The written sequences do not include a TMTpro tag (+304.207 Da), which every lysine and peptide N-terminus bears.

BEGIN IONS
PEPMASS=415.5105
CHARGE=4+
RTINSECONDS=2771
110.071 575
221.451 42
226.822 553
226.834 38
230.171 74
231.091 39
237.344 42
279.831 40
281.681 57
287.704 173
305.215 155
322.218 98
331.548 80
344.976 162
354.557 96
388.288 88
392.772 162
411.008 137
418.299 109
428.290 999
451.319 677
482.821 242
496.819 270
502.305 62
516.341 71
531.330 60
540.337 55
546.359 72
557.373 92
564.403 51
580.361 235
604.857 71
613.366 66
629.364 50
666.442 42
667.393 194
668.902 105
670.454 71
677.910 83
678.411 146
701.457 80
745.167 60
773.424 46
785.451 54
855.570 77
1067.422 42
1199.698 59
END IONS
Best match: IRLPAHSEK
Estimated confidence: 99%
Elemental formula: C62[13C]14H129N17[15N]4O19
Theoretical neutral mass: 1658.0125 Da
Mass error: +0.3 ppm
Matched intensity: 62%
Species: Bdellovibrio bacteriovorus
Observed mass: 1658.013 Da
Fragment matches: H immonium at 110.07 | y2-H2O²⁺ at 281.68 | b2²⁺ at 287.70 | cleaved tag at 305.22 | b6³⁺ at 331.55 | b4²⁺ at 392.77 | p-H2O⁴⁺ at 411.01 | b1 at 418.30 | b5²⁺ at 428.29 | y1 at 451.32 | b6²⁺ at 496.82 | b7-H2O²⁺ at 531.33 | b7²⁺ at 540.34 | b2-NH3 at 557.37 | y2 at 580.36 | b8²⁺ at 604.86 | y3 at 667.39 | b3-NH3 at 670.45 | b5 at 855.57

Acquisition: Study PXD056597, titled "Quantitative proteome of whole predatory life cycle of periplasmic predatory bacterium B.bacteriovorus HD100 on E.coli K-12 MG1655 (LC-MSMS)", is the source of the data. Source species: Bdellovibrio bacteriovorus HD100. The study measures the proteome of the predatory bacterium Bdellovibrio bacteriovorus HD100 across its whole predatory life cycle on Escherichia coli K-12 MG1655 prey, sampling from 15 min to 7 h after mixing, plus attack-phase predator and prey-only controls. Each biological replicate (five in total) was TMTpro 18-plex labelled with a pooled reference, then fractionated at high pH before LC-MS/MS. Sample conditions: strain: HD100 and K-12 MG1655; material: cell pellet; genotype: wild type; medium: Ca/HEPES buffer. Cleavage enzyme: trypsin. MS used: Orbitrap Fusion Lumos.